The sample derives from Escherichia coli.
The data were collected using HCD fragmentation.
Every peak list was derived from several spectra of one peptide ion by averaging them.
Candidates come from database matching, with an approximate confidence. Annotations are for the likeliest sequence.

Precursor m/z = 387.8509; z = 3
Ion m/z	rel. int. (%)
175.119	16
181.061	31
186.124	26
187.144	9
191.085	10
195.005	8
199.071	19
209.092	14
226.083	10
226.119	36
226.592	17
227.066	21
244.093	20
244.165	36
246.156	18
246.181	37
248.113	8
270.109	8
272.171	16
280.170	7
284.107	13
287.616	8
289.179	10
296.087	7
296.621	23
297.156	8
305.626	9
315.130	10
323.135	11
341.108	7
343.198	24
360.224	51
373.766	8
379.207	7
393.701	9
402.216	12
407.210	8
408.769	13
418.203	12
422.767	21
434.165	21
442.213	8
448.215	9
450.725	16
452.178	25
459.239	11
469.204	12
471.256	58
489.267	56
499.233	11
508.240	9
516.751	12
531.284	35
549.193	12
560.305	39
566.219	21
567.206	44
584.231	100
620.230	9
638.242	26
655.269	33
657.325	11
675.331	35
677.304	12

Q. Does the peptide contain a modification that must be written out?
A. None.

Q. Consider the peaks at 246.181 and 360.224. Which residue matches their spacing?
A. The step is 114.043; asparagine (N) has residue mass 114.043 and matches it.

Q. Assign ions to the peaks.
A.
- 246.181: y2
- 360.224: y3
- 489.267: y4
- 560.305: y5
- 675.331: y6
- 402.216: y7 2+
- 459.239: y8 2+
- 516.751: y9 2+
- 343.198: y3-NH3
- 471.256: y4-H2O
- 657.325: y6-H2O
- 393.701: y7-NH3 2+
- 450.725: y8-NH3 2+
- 508.240: y9-NH3 2+
- 227.066: b2-H2O
- 341.108: b3-H2O
- 469.204: b4-H2O
- 584.231: b5-H2O
- 655.269: b6-H2O
- 226.083: internal-EN-H2O
- 244.093: internal-EN
- 315.130: internal-AEN

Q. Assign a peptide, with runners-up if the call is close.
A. EDNKDAENVK
Confidence: very high, 99%

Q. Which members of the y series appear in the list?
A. y2, y3, y4, y5, y6, y7, y8 and y9.

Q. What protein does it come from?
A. D-methionine-binding lipoprotein MetQ (metQ, P28635), residues 235 to 244.

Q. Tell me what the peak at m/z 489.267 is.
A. Peak at m/z 489.267, assigned y4: the last 4 residues (ENVK), charge 1+.